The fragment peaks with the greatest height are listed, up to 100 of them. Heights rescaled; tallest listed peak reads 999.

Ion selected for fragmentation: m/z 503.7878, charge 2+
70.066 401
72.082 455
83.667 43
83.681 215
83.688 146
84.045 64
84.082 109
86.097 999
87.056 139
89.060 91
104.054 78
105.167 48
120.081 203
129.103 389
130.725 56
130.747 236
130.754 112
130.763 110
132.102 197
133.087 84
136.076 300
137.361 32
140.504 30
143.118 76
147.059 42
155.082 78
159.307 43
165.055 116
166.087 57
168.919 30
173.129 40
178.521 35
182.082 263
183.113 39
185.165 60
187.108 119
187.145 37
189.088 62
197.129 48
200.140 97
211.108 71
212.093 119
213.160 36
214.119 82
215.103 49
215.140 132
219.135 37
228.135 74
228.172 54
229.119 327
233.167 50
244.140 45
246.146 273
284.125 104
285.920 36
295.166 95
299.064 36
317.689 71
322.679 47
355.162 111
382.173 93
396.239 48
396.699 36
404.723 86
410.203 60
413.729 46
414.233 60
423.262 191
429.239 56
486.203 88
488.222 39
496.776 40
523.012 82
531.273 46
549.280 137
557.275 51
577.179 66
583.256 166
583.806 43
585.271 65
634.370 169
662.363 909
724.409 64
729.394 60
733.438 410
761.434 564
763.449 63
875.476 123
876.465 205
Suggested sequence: SRFGTLVNL
Conf.: confident
Modified residues: none
Elemental formula: C45H75N13O13
Calculated mass: 1005.5607 Da
Mass error: +0.3 ppm
Intensity explained: 44%
Backbone bonds with an ion: 5 of 8
Protein: RNA-binding protein 26 (RBM26, Q5T8P6)
Protein positions: 554-562
Order not shown by the fragments: S1-R2, F3-T5
Fragment matches: 132.10 y1, 246.15 y2, 244.14 b2, 549.28 b5, 662.36 b6, 761.43 b7, 875.48 b8, 228.14 y2-H2O, 229.12 y2-NH3, 531.27 b5-H2O, 322.68 b6-H2O++, 429.24 b8-H2O++, 634.37 a6, 733.44 a7, 72.08 imm(V), 86.10 imm(L/I), 87.06 imm(N), 120.08 imm(F)

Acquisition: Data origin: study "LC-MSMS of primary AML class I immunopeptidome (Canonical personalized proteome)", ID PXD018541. Sample organism: Homo sapiens. Digestion: none; peptides measured without protease treatment. Acquisition was done on Q Exactive HF.